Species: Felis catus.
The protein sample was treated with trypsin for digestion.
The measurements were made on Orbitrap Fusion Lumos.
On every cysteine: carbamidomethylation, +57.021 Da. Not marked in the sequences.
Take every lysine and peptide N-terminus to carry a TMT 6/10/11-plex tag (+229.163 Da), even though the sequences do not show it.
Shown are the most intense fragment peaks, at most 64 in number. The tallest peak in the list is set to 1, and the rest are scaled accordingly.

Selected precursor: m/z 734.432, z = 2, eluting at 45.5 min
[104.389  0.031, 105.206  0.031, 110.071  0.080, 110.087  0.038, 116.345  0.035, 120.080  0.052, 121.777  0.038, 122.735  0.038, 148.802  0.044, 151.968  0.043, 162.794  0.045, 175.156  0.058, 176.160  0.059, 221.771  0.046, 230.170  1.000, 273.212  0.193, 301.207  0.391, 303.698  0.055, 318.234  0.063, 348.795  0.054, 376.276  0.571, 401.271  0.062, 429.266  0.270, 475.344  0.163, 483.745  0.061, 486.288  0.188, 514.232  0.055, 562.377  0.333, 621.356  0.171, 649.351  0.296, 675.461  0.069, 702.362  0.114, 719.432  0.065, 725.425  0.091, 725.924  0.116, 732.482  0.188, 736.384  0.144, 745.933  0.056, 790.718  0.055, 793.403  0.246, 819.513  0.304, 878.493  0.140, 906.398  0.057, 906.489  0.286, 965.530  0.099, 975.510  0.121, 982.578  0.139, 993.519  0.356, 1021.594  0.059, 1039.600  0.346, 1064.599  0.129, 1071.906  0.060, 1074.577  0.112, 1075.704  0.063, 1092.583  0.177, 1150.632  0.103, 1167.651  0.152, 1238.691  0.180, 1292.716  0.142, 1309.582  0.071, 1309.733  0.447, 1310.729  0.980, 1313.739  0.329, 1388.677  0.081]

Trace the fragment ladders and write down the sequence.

Taking the precursor at m/z 734.432 with its charge of 2+, we get a neutral mass of 1466.849 Da.

y series, C-terminal residue first, counted from water plus a proton (19.018):
y1 376.276: +357.258 = K(+229.16)
y2 475.344: +99.068 = V
y3 562.377: +87.033 = S
y4 675.461: +113.084 = L/I
y5 732.482: +57.021 = G
y6 819.513: +87.031 = S
y7 982.578: +163.065 = Y
y8 1039.600: +57.022 = G
y9 1167.651: +128.051 = Q
Intact peptide (MH+) less the final y ion: 300.21 = A with the terminal +229.16

Reading from the N-terminal end, the b series starts at a proton (1.007):
b1 301.207: +300.200 = A with the terminal +229.16
b2 429.266: +128.059 = Q
b3 486.288: +57.022 = G
b4 649.351: +163.063 = Y
b5 736.384: +87.033 = S
b6 793.403: +57.019 = G
b7 906.489: +113.086 = L/I
b8 993.519: +87.030 = S
b9 1092.583: +99.064 = V
Subtracting water and the last b ion from MH+: 357.26 = K(+229.16)

Matched peptide: AQGYSGLSVK. Calculated mass: 1466.850 Da. The ladders do not distinguish L from I.

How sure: firm, 99%
Fragment ions: 376.276 (y1+); 475.344 (y2+); 562.377 (y3+); 675.461 (y4+); 732.482 (y5+); 819.513 (y6+); 982.578 (y7+); 1039.600 (y8+); 1167.651 (y9+); 301.207 (b1+); 429.266 (b2+); 486.288 (b3+); 649.351 (b4+); 736.384 (b5+); 793.403 (b6+); 906.489 (b7+); 993.519 (b8+); 1092.583 (b9+); 1021.594 (y8-H2O+); 1150.632 (y9-NH3+); 975.510 (b8-H2O+); 1074.577 (b9-H2O+); 273.212 (a1+); 401.271 (a2+); 621.356 (a4+); 878.493 (a7+); 965.530 (a8+); 1064.599 (a9+); 725.425 (prec-H2O++); 725.924 (prec-NH3++); 230.170 (intact tag)